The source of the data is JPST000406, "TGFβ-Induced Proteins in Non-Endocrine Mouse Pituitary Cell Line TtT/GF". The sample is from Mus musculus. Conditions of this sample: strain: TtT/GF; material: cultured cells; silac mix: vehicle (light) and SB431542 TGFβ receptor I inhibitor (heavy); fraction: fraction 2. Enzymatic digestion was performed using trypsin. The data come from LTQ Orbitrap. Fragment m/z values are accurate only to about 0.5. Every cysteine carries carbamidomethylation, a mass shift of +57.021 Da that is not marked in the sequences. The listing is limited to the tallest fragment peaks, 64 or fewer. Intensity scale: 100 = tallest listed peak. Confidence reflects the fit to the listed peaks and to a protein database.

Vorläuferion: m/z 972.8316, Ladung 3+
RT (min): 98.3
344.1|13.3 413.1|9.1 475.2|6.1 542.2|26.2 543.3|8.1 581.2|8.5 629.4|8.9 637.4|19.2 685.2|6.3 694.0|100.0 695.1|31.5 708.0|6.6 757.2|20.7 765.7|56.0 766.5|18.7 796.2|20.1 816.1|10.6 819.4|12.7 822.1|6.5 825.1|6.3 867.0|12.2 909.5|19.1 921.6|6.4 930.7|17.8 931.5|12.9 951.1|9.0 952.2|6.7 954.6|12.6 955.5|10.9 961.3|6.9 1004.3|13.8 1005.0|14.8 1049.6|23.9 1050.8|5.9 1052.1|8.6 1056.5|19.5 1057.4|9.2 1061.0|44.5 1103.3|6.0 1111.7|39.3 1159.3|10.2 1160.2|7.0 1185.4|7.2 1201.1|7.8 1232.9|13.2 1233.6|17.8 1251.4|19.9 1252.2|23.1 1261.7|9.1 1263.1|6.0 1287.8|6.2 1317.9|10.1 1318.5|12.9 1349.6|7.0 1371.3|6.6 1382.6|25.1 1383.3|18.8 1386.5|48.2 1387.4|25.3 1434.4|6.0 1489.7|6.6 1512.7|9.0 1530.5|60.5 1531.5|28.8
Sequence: DGIEPGHIPGSVNIPFTEFLTNEGLEK[+6.0201]
Reliability: high
Formula: C125[13C]6H200N32O43 | Calculated mass: 2915.4648 Da | Matched intensity: 64% | Backbone bonds with an ion: 16 of 26 | Neutral mass: 2915.473 Da | Order taken from the database: D1-E4, P5-I8, P9-V12, P15-F16
What each peak is: y5 = 581.2, b13(2+) = 637.4, b14(2+) = 694.0, y13(2+) = 765.7, y7 = 796.2, b16(2+) = 816.1, b8 = 819.4, y14(2+) = 822.1, y8 or y25-H2O(3+) = 909.5, b18(2+) = 930.7, b19(2+) = 1004.3, y19(2+) = 1049.6, b20-H2O(2+) = 1052.1, y9 = 1056.5, y9 13C = 1057.4, b20(2+) = 1061.0, b21(2+) = 1111.7, b12 = 1159.3, b12 13C = 1160.2, y10 = 1185.4, b23(2+) = 1233.6, y23(2+) = 1251.4, b24(2+) = 1261.7, b25(2+) = 1318.5, b26(2+) = 1382.6, b14 = 1386.5, b14 13C = 1387.4, y13 = 1530.5, y13 13C = 1531.5